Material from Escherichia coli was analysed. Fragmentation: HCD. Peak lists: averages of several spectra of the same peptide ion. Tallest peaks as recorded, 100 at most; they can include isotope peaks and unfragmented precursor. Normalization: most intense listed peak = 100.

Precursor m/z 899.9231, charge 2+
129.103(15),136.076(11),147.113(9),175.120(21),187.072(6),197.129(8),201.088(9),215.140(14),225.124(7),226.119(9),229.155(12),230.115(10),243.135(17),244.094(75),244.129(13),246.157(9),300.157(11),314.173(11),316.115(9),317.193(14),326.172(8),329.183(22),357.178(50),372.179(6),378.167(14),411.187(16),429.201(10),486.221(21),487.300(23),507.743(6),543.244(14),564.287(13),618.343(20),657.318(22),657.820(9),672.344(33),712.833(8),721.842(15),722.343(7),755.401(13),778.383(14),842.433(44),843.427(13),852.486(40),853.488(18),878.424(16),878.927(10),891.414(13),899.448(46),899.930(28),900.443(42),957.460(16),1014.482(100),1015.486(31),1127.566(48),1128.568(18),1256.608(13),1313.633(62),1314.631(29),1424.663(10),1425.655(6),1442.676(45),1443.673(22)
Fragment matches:
y1 175.120
internal-EG 187.072
internal-EI-CO 215.140
internal-EI-H2O 225.124
internal-EI 243.135
b2 244.094
y2 246.157
internal-IEG 300.157
internal-EGE 316.115
y3 317.193
a3 329.183
b3 357.178
internal-EIE 372.179
internal-EIEG 429.201
b4 486.221
y5 487.300
y10²⁺ 507.743
b5 543.244
y11²⁺ 564.287
y6 618.343
y13²⁺ 657.318
y13²⁺+i 657.820
y14-H2O²⁺ 712.833
y14²⁺ 721.842
y14²⁺+i 722.343
y7 755.401
y15²⁺ 778.383
y8 842.433
y8+i 843.427
precursor-NH3²⁺ 891.414
precursor²⁺ 899.930
precursor²⁺+i 900.443
y9 957.460
y10 1014.482
y10+i 1015.486
y11 1127.566
y11+i 1128.568
y12 1256.608
y13 1313.633
y13+i 1314.631
y14-H2O 1424.663
y14-H2O+i 1425.655
y14 1442.676
y14+i 1443.673
What it could be:
* [Carbamyl]-AEIEGEIGDSHMGLAAR, 0.99
Modifications: carbamylation on the N-terminus; Elemental formula: C73H119N23O28S; Intensity explained: 76%; Bond coverage: 14 of 16; Taxon: Escherichia coli